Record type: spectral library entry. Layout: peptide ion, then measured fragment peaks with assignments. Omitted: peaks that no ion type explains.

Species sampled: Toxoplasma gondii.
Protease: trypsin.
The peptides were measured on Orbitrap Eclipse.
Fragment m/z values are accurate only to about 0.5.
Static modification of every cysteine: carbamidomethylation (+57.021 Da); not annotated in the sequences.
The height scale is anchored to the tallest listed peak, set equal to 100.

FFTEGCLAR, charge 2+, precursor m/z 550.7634
86.12, 12 imm(L/I)
175.07, 11 y1
246.22, 4 y2
267.23, 60 a2
295.13, 16 b2
359.32, 4 y3
468.43, 14 y8-H2O²⁺
519.20, 12 y4
576.37, 36 y5
577.45, 7 y5 13C
687.39, 5 y6-H2O
705.41, 26 y6
706.47, 9 y6 13C
806.50, 100 y7
807.51, 35 y7 13C
953.59, 10 y8
954.59, 7 y8 13C
Reliability: near certain

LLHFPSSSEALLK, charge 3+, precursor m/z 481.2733
110.11, 54 imm(H)
120.10, 69 imm(F)
129.10, 35 y1-H2O
147.13, 53 y1
199.15, 31 a2
260.24, 56 y2
339.34, 18 b6-H2O²⁺
364.27, 100 b3
365.21, 32 b3 13C
373.35, 40 y3
426.32, 17 y4-H2O or b8-H2O²⁺
444.29, 68 y4
445.22, 27 y4 13C
466.38, 20 y9²⁺
483.36, 24 a4
511.36, 68 b4
512.40, 28 b4 13C
573.41, 54 y5
574.40, 18 y5 13C
608.45, 17 b5 or y11²⁺
660.46, 55 y6
661.38, 30 y6 13C
747.48, 67 y7
748.59, 26 y7 13C
Reliability: near certain

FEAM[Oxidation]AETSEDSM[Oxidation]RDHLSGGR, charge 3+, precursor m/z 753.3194
120.11, 45 imm(F)
249.19, 49 a2
277.15, 44 b2
348.19, 38 b3
449.31, 13 y8²⁺
495.33, 15 b4
566.44, 30 y10²⁺ or b5
626.42, 32 y6
661.58, 25 y18³⁺
688.50, 15 y12²⁺
732.25, 55 y13²⁺
782.65, 51 y14²⁺
847.14, 55 y15²⁺
882.75, 100 y16²⁺
991.79, 47 y18²⁺
Reliability: near certain